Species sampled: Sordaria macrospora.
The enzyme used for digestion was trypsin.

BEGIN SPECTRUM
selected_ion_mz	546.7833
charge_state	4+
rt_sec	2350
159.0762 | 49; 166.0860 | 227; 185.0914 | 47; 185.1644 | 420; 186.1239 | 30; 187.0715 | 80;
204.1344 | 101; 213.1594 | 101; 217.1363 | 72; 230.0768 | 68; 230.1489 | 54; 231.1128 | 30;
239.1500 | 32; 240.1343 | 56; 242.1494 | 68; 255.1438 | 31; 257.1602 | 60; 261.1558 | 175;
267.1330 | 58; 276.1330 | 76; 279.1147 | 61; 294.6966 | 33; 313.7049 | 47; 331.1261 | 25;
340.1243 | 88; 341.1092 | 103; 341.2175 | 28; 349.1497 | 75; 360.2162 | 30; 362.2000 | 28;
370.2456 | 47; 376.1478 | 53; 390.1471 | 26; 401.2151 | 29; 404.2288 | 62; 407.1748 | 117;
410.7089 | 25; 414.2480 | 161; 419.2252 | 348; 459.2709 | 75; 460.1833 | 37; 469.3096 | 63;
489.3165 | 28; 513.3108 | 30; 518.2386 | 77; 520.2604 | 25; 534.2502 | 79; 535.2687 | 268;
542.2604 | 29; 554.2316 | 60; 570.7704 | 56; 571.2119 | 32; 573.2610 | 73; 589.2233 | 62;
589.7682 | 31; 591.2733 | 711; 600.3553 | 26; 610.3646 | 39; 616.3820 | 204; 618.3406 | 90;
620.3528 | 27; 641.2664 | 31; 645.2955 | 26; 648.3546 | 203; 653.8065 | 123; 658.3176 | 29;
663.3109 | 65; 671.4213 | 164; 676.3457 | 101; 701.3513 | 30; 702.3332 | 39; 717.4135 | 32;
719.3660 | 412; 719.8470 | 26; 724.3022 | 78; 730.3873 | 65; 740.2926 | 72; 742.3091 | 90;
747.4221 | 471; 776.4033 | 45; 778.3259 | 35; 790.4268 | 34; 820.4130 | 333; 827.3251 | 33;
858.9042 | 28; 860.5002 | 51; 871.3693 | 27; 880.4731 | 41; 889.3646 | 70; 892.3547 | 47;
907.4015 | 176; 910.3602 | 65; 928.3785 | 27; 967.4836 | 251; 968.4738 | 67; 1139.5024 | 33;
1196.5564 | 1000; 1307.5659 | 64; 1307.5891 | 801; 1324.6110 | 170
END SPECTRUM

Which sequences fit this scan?
VIKQFMIQGGDFTKGDGTGGK (0.99)

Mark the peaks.
159.0762 (internal GT); 185.1644 (a2); 186.1239 (y2-H2O); 204.1344 (y2); 213.1594 (b2); 230.0768 (internal GGD); 230.1489 (internal TK); 242.1494 (internal IQ); 257.1602 (internal KQ); 261.1558 (y3); 276.1330 (internal QF); 279.1147 (internal FM); 331.1261 (internal GDGT); 362.2000 (y4); 370.2456 (internal IKQ); 401.2151 (y5-H2O); 404.2288 (internal KQF); 407.1748 (internal QFM); 410.7089 (y9²⁺); 419.2252 (y5); 469.3096 (b4); 520.2604 (internal QFMI); 534.2502 (y6); 535.2687 (internal KQFM); 573.2610 (y7-H2O); 589.7682 (y13-H2O²⁺); 591.2733 (y7); 616.3820 (b5); 653.8065 (y14-H2O²⁺); 701.3513 (y8-H2O); 702.3332 (y8-NH3); 719.3660 (y8); 730.3873 (b6-NH3); 747.4221 (b6); 820.4130 (y9); 860.5002 (b7); 967.4836 (y10); 1196.5564 (y13); 1307.5891 (y14-NH3); 1324.6110 (y14)